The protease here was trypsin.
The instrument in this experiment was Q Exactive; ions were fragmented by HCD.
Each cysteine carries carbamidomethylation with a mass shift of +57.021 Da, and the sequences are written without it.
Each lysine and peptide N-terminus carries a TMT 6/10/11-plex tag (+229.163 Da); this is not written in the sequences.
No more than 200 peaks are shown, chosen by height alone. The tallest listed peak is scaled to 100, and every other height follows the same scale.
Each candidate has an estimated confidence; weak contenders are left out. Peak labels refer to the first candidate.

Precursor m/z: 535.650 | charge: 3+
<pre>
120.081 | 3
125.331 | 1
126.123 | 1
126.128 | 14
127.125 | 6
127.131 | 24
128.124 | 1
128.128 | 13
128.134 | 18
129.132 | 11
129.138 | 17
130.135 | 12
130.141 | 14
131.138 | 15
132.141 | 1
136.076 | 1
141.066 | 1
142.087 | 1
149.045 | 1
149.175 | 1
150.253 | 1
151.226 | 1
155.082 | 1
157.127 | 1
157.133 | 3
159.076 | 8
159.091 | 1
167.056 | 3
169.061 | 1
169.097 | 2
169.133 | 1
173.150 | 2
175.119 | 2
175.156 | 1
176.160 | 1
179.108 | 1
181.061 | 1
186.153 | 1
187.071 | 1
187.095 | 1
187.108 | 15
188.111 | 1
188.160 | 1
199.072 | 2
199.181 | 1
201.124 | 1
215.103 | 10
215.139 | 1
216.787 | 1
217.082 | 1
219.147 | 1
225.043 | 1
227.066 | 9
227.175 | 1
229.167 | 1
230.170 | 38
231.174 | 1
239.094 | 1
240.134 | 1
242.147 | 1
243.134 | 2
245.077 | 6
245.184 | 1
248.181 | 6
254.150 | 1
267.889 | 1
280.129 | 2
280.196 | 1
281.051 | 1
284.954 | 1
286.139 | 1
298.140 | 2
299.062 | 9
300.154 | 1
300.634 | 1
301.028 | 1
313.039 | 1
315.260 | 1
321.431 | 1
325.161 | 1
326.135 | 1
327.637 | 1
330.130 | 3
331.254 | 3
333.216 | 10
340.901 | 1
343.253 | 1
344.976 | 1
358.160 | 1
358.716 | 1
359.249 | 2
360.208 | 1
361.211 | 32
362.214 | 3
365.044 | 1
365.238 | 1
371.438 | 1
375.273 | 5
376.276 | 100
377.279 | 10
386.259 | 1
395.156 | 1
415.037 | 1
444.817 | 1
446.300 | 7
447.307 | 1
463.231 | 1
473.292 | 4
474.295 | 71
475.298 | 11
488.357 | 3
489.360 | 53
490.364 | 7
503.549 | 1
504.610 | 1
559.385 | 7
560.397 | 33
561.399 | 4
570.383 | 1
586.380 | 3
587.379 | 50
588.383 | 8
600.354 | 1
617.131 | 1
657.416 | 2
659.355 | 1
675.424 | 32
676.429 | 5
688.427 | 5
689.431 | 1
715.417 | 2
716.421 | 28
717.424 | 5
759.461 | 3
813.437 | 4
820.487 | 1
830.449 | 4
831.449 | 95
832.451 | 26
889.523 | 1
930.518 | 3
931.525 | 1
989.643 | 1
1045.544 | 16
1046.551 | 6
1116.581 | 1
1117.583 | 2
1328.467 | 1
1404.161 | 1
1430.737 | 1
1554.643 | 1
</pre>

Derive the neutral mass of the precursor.
Applying (m/z − 1.00728) × 3 yields 1603.928 Da.

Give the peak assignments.
376.276 [y1 +K]; 489.360 [y2 +L]; 245.184 [y2++]; 560.397 [y3 +A]; 675.424 [y4 +D]; 889.523 [y6 +DV]; 361.211 [b1 +M]; 474.295 [b2 +L]; 587.379 [b3 +I]; 716.421 [b4 +E]; 831.449 [b5 +D]; 930.518 [b6 +V]; 1045.544 [b7 +D]; 1116.581 [b8 +A]; 359.249 [y1-NH3]; 657.416 [y4-H2O]; 813.437 [b5-H2O]; 333.216 [a1]; 446.300 [a2]; 559.385 [a3]; 688.427 [a4]; 159.076 [int DA-CO]; 187.071 [int DA]; 187.108 [int DV-CO]; 199.181 [int LI-CO]; 215.103 [int DV]; 215.139 [int IE-CO]; 217.082 [int ED-CO]; 227.066 [int ED-H2O]; 227.175 [int LI]; 243.134 [int IE]; 245.077 [int ED]; 286.139 [int VDA]; 300.154 [int DAL]; 330.130 [int DVD]; 358.160 [int IED]; 230.170 [tag ion]; 126.123 [reporter]; 126.128 [reporter]; 127.125 [reporter]; 127.131 [reporter]; 128.124 [reporter]; 128.128 [reporter]; 128.134 [reporter]; 129.132 [reporter]; 129.138 [reporter]; 130.135 [reporter]; 130.141 [reporter]; 131.138 [reporter]; 132.141 [reporter isotope]; 188.111 [int DV-CO isotope]; 231.174 [tag ion isotope]; 362.214 [b1 isotope]; 377.279 [y1 isotope]; 447.307 [a2 isotope]; 475.298 [b2 isotope]; 490.364 [y2 isotope]; 561.399 [y3 isotope]; 588.383 [b3 isotope]; 676.429 [y4 isotope]; 689.431 [a4 isotope]; 717.424 [b4 isotope]; 832.451 [b5 isotope]; 931.525 [b6 isotope]; 1046.551 [b7 isotope]

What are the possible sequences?
MLIEDVDALK (99%)

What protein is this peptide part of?
RNA-binding protein 27 (RBM27, Q9P2N5), residues 1 to 10.

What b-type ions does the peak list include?
b1, b2, b3, b4, b5, b6, b7 and b8.

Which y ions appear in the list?
y1, y2, y3, y4 and y6.